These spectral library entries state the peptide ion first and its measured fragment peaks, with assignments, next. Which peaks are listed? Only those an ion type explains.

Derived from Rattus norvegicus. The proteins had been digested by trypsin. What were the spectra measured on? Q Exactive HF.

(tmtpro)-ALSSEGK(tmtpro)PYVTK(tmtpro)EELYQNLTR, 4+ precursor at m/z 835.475
175.119 2 (y_1)
305.214 2 (cleaved tag)
376.251 2 (b_1)
489.334 2 (b_2)
794.414 2 (y_6)
907.499 3 (y_7)
1165.579 2 (y_9)
1253.770 2 (a_7)
1281.764 10 (b_7)
1640.949 2 (b_10)
1698.935 4 (y_11)
2058.117 12 (y_14)
2432.384 3 (b_14)
2547.446 3 (y_16)
2850.544 2 (y_19)
2963.632 2 (y_20)
3338.871 100 (parent)
Confidence: 0.99